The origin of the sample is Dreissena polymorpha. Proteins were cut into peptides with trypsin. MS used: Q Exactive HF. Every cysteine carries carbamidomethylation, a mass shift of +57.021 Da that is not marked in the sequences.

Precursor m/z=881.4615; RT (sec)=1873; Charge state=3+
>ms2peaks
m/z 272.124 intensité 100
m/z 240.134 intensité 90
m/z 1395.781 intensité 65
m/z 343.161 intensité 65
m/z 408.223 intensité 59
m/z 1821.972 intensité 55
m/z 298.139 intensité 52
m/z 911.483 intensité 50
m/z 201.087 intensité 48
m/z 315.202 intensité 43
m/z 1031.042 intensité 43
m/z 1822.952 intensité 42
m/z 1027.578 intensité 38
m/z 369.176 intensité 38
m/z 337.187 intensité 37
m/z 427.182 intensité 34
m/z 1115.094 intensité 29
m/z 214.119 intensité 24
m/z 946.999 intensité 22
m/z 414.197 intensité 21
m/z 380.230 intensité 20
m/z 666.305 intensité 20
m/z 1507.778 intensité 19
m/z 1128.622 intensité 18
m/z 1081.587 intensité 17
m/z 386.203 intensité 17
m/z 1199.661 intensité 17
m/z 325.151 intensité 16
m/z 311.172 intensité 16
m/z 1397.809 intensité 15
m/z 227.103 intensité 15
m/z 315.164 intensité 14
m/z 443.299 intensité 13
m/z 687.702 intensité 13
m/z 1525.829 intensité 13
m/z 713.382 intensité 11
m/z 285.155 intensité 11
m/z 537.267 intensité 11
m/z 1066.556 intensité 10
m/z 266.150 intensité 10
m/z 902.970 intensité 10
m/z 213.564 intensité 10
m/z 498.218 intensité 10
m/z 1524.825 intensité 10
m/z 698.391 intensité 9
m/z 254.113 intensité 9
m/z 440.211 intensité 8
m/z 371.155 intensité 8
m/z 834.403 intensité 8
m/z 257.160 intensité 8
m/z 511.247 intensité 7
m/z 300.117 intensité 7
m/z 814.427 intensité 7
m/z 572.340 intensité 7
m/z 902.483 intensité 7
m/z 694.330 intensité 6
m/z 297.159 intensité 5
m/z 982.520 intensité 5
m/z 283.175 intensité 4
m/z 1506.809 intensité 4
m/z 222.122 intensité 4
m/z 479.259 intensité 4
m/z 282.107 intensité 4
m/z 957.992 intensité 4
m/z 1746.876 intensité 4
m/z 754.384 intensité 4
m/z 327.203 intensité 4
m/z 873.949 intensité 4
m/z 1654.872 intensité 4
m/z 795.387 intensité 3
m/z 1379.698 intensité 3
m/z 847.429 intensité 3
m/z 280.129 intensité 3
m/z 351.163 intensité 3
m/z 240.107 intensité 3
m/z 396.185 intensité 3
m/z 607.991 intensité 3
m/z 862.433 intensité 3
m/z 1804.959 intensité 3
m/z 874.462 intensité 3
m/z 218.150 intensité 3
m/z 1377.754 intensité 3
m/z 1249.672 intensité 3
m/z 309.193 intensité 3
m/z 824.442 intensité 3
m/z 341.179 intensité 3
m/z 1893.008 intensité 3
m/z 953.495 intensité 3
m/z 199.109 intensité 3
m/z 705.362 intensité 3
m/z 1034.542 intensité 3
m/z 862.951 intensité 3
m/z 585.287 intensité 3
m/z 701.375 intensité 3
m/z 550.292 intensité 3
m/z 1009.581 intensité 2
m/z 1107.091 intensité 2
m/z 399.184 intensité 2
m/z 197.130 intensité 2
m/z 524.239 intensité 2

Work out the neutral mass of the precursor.
Neutral mass = 3 × (m/z − 1.00728) = 2641.363 Da.

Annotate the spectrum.
y2+ +AK 218.15; y3+ +P 315.20; y4+ +K 443.30; y5+ +E 572.34; y6+ +E 701.38; y9+ +PTK 1027.58; y10+ +T 1128.62; y11+ +A 1199.66; y13+ +PV 1395.78; y13++ 698.39; y14+ +E 1524.83; y16++ +AE 862.95; y17+ +P 1821.97; y17++ 911.48; y18+ +A 1893.01; y18++ 947.00; y19++ +A 982.52; y20++ +P 1031.04; y21++ +A 1066.56; y22++ +P 1115.09; b2+ +AE 201.09; b3+ +A 272.12; b4+ +A 343.16; b5+ +A 414.20; b6+ +P 511.25; y14-H2O+ 1506.81; y17-H2O++ 902.48; y17-NH3++ 902.97; b3-H2O+ 254.11; b4-H2O+ 325.15; b5-H2O+ 396.19; a4+ 315.16; a5+ 386.20; PV internal 197.13; TP internal 199.11; AAA internal 214.12; EP internal 227.10; AAP internal 240.13; PAP internal 266.15; PAE-H2O internal 280.13; PAE internal 298.14; PTK-H2O internal 309.19; AAAP internal 311.17; PTK internal 327.20; APAP internal 337.19; APAE internal 369.18; PAPAA internal 408.22; PAEE internal 427.18; PAAPAE internal 537.27; PTKEE internal 585.29; PTKEEK internal 713.38; y14+ M+1 1525.83

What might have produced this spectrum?
1. AEAAAPAPAAPAEEPVATPTKEEKPAK (very high)

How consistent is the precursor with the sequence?
The error is +1.0 ppm, given a calculated m/z of 881.4606.

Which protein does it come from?
Uncharacterized protein (DPMN_145072, A0A9D4J0V8), residues 9 to 35.

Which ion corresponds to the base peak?
m/z 272.124 is due to b3+, that is, the first 3 residues (AEA), charge 1+.